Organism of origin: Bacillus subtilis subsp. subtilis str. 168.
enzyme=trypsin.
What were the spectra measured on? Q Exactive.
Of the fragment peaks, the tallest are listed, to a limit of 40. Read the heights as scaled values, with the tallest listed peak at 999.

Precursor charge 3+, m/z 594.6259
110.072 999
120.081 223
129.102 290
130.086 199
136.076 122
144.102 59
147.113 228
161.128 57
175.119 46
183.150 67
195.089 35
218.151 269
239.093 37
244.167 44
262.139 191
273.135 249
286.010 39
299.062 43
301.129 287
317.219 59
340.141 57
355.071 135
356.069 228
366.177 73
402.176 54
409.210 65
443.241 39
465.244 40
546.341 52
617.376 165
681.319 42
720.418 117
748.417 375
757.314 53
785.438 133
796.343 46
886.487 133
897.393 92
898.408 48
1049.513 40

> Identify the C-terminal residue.
Lysine (K)

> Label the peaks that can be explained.
y1 at 147.113, y2 at 262.139, y3 at 409.210, y6 at 681.319, y7 at 796.343, y8 at 897.393, b4 at 546.341, b5 at 617.376, b6 at 748.417, b7++ at 443.241, y1-H2O at 129.102, y1-NH3 at 130.086, a6 at 720.418, int. AMH at 340.141, Imm-H at 110.072, Imm-F at 120.081, Imm-Y at 136.076

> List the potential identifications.
RILYAMHTDGNTFDK
Match confidence: 99%
Other contenders: none close